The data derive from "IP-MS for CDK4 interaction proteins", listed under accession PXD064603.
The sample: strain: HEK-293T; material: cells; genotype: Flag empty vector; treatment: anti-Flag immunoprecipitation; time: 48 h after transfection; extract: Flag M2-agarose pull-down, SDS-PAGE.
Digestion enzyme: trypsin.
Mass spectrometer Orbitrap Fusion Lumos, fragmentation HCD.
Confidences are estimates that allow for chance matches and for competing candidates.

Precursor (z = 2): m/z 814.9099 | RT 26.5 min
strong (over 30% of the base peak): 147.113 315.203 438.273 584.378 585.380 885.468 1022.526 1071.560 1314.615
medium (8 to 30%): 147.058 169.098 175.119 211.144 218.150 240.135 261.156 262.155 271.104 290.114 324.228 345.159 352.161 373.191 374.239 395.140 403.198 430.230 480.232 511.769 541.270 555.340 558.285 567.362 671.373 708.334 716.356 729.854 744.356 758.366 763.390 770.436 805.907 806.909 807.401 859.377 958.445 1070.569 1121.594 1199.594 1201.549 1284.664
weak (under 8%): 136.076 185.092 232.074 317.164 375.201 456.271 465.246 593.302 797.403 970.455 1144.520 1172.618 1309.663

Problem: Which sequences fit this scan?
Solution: IGC[+71.0371]YVHDVIQDPAK (probable, 90%)

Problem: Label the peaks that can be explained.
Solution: Y immonium = 136.076; y1 = 147.113; int PA = 169.098; y2 = 218.150; int GC[+71.0371] = 232.074; y3 = 315.203; a3 = 317.164; b3 = 345.159; int VHD = 352.161; int GC[+71.0371]Y = 395.140; y4 = 430.230; int HDVI = 465.246; y9++ = 511.769; y5 = 558.285; y6 = 671.373; a6 = 716.356; y12++ = 729.854; b6 = 744.356; y13++ = 758.366; y7 = 770.436; parent-H2O++ = 805.907; b7 = 859.377; y8 = 885.468; b8 = 958.445; y9 = 1022.526; y10 = 1121.594; b10 = 1199.594; y11 = 1284.664; b11 = 1314.615